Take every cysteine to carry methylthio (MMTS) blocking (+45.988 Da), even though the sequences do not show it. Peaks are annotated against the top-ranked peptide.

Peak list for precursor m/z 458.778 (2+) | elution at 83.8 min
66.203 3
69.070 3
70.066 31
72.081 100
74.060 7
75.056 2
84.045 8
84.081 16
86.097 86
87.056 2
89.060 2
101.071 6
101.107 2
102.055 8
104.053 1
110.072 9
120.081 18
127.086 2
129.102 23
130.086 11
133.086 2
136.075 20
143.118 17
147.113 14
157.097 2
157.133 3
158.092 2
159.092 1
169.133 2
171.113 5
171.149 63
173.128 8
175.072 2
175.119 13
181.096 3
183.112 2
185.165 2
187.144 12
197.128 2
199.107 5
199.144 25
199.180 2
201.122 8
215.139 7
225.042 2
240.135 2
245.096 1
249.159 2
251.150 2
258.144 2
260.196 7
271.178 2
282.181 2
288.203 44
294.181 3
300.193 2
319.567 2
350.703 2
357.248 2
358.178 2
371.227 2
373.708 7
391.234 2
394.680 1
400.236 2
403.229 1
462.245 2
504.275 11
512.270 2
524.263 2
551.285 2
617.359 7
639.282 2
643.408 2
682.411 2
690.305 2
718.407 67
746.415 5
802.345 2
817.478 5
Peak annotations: 175.119: y1 +R, 288.203: y2 +L, 403.229: y3 +D, 504.275: y4 +T, 617.359: y5 +L, 718.407: y6 +T, 817.478: y7 +V, 199.144: b2 +VV, 300.193: b3 +T, 158.092: y1-NH3, 271.178: y2-NH3, 350.703: y6-H2O^2, 400.236: y7-H2O^2, 282.181: b3-H2O, 171.149: a2, 173.128: internal VT-CO, 183.112: internal VT-H2O, 187.144: internal TL-CO, 197.128: internal TL-H2O, 201.122: internal VT, 215.139: internal TL, 72.081: imm(V), 74.060: imm(T), 86.097: imm(L/I)
ID: VVTLTDLR [99%]
PTMs: none
Formula: C40H73N11O13
Calculated monoisotopic mass: 915.5389 Da
Share of listed intensity explained: 63%
Bonds covered: 7 of 7
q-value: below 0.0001
Taxon: Saccharomyces cerevisiae
Observed mass: 915.541 Da
Order not shown by the fragments: none

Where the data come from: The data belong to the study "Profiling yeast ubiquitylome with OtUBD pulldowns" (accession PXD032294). Source organism: Saccharomyces cerevisiae. Experimental condition: material: whole cell lysate, affinity pulldown eluate; medium: YPD; time: mid-exponential phase. The sample was digested using trypsin. Acquisition instrument: Q Exactive.